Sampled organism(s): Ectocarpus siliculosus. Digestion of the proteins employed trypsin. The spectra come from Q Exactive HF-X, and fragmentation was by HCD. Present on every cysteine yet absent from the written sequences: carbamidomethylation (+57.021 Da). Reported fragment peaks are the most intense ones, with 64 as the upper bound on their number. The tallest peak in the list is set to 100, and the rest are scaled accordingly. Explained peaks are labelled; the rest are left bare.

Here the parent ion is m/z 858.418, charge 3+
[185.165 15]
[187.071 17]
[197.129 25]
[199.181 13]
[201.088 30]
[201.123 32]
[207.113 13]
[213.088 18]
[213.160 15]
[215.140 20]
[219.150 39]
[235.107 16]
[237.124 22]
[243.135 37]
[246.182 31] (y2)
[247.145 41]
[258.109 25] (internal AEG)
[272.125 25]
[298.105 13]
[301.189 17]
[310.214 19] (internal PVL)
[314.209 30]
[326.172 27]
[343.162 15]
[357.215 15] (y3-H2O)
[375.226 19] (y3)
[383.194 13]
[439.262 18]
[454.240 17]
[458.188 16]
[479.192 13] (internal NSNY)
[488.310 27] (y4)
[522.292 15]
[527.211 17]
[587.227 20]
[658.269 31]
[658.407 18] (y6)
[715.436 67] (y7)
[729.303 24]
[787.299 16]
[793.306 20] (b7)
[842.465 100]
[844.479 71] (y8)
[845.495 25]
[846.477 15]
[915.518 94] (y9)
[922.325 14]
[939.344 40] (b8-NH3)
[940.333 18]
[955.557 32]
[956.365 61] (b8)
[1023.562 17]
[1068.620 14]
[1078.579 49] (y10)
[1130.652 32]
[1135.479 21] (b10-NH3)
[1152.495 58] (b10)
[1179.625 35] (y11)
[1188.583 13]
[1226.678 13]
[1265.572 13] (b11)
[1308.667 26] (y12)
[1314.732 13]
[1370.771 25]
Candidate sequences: {"YGQENSNYPVLETYAEGGILEVK": 0.99}
Mods: none
Monoisotopic mass: 2572.2333 Da
Matched intensity: 42%
Cleavages seen: 13 of 22
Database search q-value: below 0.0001
Observed mass: 2572.232 Da
Stretches of unproven order: Y1-N7, P9-V10, G18-I19, V22-K23